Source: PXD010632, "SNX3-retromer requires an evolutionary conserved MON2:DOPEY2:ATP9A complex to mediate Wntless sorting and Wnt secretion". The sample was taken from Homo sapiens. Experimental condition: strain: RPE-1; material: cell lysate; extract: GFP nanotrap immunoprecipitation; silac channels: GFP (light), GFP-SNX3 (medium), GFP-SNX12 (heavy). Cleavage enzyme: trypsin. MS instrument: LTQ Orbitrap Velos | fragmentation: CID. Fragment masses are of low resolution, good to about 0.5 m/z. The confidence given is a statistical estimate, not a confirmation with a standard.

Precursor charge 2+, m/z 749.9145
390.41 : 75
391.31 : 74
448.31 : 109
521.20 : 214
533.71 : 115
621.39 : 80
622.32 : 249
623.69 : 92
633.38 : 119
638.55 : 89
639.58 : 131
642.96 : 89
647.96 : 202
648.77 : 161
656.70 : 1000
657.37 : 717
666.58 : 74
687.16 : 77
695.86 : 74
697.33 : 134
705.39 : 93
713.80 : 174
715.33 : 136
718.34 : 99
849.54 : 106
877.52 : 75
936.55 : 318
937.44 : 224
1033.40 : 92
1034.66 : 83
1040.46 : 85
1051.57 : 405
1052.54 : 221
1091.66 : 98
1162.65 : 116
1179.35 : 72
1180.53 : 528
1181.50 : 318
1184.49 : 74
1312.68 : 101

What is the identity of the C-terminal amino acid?
K, lysine.

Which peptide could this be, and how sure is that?
SVK[Label:2H(4)]EDSNLTLQEK[Label:2H(4)]
Assignment confidence: high
Lower-ranked matches: -

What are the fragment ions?
| m/z | ion |
|---|---|
| 656.70 | y11^2+ |
| 1180.53 | y10 |
| 1051.57 | y9 |
| 1181.50 | y10 isotope |
| 936.55 | y8 |
| 622.32 | y5 |
| 937.44 | y8 isotope |
| 1052.54 | y9 isotope |
| 521.20 | y4 |
| 647.96 | y11-H2O^2+ |
| 633.38 | b6-NH3 |
| 1162.65 | y10-H2O |
| 448.31 | b4 |
| 849.54 | y7 |
| 1312.68 | y11 |
| 1091.66 | b10 |
| 877.52 | b8 |
| 390.41 | y3-H2O |

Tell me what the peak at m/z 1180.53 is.
What appears at m/z 1180.53 is y10, namely the last 10 residues (EDSNLTLQEK), charge 1+.